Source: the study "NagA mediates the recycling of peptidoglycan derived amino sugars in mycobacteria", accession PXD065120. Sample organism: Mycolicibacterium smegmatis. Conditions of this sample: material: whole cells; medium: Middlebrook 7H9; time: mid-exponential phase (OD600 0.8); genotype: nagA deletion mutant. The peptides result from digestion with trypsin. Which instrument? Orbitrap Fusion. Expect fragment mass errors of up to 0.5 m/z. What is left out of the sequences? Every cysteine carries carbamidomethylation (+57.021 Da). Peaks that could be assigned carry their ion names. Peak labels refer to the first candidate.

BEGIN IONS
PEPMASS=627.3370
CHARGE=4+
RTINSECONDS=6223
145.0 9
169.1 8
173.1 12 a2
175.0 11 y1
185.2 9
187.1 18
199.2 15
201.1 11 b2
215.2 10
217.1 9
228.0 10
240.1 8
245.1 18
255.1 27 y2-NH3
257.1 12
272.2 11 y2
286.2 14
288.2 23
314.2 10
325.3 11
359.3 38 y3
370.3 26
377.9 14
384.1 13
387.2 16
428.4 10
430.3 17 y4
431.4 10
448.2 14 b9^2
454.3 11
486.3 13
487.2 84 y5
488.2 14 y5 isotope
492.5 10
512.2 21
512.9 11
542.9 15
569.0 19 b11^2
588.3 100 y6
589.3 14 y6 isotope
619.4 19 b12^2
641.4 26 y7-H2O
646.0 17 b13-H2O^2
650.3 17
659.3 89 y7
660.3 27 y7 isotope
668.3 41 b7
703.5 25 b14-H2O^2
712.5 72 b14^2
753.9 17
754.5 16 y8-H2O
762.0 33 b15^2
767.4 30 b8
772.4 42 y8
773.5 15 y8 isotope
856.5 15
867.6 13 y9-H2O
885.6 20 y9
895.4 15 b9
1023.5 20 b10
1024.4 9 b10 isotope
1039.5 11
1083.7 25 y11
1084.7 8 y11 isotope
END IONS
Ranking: {"VTGHDGTVQQLTADVVLIATGASPR": "99%"}
PTMs: none; Elemental formula: C107H180N32O37; Monoisotopic mass: 2505.3187 Da; Intensity explained: 69%; Protein match: NAD(P)H dehydrogenase (quinone) (MSMEG_1735, A0QT69); Protein positions: 133-157; Precursor neutral mass: 2505.319 Da; Order not shown by the fragments: V1-T2, G3-T7, A13-D14